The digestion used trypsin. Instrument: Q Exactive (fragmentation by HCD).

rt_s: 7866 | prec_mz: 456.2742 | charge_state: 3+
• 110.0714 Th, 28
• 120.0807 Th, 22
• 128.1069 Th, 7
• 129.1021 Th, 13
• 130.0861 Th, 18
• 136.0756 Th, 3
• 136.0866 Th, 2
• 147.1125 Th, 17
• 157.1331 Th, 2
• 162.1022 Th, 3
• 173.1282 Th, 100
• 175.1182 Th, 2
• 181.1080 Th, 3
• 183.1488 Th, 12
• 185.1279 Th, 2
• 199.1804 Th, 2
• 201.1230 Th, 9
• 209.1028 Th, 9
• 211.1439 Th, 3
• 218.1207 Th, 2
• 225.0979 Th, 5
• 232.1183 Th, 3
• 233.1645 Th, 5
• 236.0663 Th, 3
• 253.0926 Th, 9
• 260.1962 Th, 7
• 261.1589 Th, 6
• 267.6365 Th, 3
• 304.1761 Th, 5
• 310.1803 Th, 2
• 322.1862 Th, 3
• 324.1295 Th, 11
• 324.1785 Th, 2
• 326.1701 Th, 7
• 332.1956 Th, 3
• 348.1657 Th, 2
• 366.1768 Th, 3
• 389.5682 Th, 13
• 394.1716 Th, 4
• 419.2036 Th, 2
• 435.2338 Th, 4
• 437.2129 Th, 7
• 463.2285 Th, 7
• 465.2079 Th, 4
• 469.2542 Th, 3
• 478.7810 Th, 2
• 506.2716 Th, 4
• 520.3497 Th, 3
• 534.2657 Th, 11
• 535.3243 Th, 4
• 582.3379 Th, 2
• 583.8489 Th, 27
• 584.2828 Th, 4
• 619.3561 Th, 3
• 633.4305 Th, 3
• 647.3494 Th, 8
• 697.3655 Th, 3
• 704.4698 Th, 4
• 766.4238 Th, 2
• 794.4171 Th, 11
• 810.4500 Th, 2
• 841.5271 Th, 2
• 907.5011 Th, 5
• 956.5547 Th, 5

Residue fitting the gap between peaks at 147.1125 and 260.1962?
Observed 113.0837, residue mass 113.0841, matched to leucine or isoleucine (L/I).

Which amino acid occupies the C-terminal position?
K, that is, lysine.

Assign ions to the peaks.
y1 +K: 147.1125
y2 +I: 260.1962
y4 +FI: 520.3497
y5 +L: 633.4305
y6 +A: 704.4698
y7 +H: 841.5271
y8 +D: 956.5547
y8++: 478.7810
y9++ +L: 535.3243
y10++ +P: 583.8489
y10+++: 389.5682
b2 +SL: 201.1230
y1-H2O: 129.1021
y1-NH3: 130.0861
a2: 173.1282
AL-CO internal: 157.1331
HA-CO internal: 181.1080
LP-CO internal: 183.1488
AL internal: 185.1279
HA internal: 209.1028
LP internal: 211.1439
DH-CO internal: 225.0979
LF-CO internal: 233.1645
DH internal: 253.0926
LF internal: 261.1589
HAL internal: 322.1862
DHA internal: 324.1295
PLD internal: 326.1701
ALF internal: 332.1956
LDH internal: 366.1768
LDHA internal: 437.2129
PLDH internal: 463.2285
HALF internal: 469.2542
PLDHA internal: 534.2657
PLDHAL internal: 647.3494
immonium H: 110.0714
immonium F: 120.0807

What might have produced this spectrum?
SLPLDHALFIIK
Match probability: 99%